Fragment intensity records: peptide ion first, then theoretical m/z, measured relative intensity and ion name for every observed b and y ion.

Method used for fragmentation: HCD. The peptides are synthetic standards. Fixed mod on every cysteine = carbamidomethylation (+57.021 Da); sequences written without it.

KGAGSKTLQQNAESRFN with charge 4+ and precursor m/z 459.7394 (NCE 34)
[133.061, 21] "y(1)" | [186.124, 4] "b(2)" | [257.161, 2] "b(3)" | [280.129, 6] "y(2)" | [315.682, 3] "b(7)++"
[372.224, 18] "b(8)++" | [401.214, 9] "b(5)" | [419.196, 4] "y(7)++" | [436.253, 18] "b(9)++" | [500.283, 13] "b(10)++"
[508.258, 2] "y(13)+++" | [523.262, 100] "y(4)" | [529.309, 7] "b(6)" | [557.304, 17] "b(11)++" | [592.823, 6] "b(12)++"
[652.305, 66] "y(5)" | [654.321, 3] "y(11)++" | [723.342, 17] "y(6)" | [837.385, 4] "y(7)" | [871.500, 5] "b(9)"

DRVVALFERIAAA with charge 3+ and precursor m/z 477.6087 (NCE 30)
[161.092, 23] "y(2)" | [271.158, 3] "b(5)++" | [327.700, 1] "b(6)++" | [371.204, 8] "b(3)" | [389.216, 5] "y(7)++"
[470.272, 7] "b(4)" | [501.314, 14] "y(5)" | [541.309, 50] "b(5)" | [543.806, 37] "b(9)++" | [600.348, 32] "b(10)++"
[630.357, 42] "y(6)" | [635.867, 100] "b(11)++" | [654.393, 43] "b(6)" | [658.396, 13] "y(12)++" | [671.385, 88] "b(12)++"
[777.425, 49] "y(7)" | [801.462, 5] "b(7)" | [890.509, 5] "y(8)" | [930.504, 2] "b(8)"

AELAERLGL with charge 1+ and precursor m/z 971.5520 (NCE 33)
[201.087, 31] "b(2)" | [314.171, 60] "b(3)" | [385.208, 25] "b(4)" | [458.309, 59] "y(4)" | [514.251, 24] "b(5)"
[658.388, 12] "y(6)" | [670.352, 69] "b(6)" | [771.472, 100] "y(7)" | [783.436, 10] "b(7)" | [840.457, 15] "b(8)"

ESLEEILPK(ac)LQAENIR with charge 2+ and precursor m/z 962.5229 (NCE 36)
[175.119, 7] "y(1)" | [217.082, 3] "b(2)" | [288.203, 2] "y(2)" | [330.166, 6] "b(3)" | [402.246, 6] "y(3)"
[459.209, 8] "b(4)" | [531.289, 2] "y(4)" | [555.817, 6] "y(9)++" | [588.251, 6] "b(5)" | [602.326, 6] "y(5)"
[701.335, 2] "b(6)" | [730.384, 6] "y(6)" | [843.468, 7] "y(7)" | [1013.574, 4] "y(8)" | [1110.627, 100] "y(9)"
[1223.711, 32] "y(10)" | [1336.795, 7] "y(11)" | [1465.837, 7] "y(12)"